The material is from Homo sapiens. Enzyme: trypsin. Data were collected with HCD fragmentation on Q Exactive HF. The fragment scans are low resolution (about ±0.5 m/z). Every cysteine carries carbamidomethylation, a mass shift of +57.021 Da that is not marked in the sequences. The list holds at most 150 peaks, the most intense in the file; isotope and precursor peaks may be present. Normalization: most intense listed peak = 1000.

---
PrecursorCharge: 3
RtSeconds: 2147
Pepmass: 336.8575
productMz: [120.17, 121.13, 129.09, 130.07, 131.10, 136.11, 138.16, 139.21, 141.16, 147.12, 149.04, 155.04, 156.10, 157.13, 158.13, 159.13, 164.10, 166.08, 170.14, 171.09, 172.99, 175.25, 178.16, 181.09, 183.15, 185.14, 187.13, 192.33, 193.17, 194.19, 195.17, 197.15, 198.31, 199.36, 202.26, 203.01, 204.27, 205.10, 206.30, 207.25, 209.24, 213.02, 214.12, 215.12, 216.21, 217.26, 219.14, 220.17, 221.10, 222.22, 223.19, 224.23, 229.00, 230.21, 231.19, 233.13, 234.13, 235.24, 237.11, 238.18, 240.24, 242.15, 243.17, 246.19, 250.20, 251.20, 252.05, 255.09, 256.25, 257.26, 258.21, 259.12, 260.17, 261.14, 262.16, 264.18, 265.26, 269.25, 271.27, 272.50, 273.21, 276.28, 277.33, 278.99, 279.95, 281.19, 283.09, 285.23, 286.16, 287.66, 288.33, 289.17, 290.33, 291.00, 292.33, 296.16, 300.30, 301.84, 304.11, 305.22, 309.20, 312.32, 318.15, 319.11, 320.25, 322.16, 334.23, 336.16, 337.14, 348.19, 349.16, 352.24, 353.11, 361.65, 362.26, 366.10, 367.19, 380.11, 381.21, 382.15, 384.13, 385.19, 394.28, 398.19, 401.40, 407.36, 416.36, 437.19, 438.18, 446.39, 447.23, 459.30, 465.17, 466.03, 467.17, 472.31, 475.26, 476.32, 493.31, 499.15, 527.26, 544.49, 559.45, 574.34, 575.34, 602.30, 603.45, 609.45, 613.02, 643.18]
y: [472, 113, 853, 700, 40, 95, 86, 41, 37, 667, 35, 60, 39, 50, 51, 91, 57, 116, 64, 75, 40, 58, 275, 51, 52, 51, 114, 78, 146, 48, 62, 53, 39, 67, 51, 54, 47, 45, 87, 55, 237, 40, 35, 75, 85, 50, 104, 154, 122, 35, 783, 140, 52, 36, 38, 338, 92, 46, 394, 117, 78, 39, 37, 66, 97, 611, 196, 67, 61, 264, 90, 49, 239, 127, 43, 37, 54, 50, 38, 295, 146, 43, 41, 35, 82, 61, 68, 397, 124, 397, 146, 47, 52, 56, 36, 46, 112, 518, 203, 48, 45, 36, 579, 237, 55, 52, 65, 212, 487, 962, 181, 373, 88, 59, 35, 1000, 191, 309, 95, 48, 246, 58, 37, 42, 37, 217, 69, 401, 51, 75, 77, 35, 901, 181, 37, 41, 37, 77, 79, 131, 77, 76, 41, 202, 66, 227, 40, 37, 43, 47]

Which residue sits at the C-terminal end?
Lysine (K)

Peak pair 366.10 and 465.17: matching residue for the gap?
Gap of 99.07 observed, consistent with residue mass 99.07 for valine (V).

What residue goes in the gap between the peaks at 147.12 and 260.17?
It works out to 113.05, which fits leucine or isoleucine (L/I) (residue mass 113.08).

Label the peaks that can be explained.
147.12 y1 | 260.17 y2 | 407.36 y3 | 380.11 y6++ | 251.20 b2 | 366.10 b3 | 465.17 b4 | 233.13 b4++ | 602.30 b5 | 301.84 b5++ | 129.09 y1-H2O | 223.19 a2 | 120.17 imm(F) | 367.19 b3 isotope | 466.03 b4 isotope | 603.45 b5 isotope

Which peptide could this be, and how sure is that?
HIDVHFLK
Chance of being right: 99%

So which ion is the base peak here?
m/z 366.10 corresponds to b3, i.e. the first 3 residues (HID), charge 1+.

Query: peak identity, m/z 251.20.
The ion b2 gives the peak at m/z 251.20; it corresponds to the first 2 residues (HI), charge 1+.

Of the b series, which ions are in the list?
b2, b3, b4 and b5.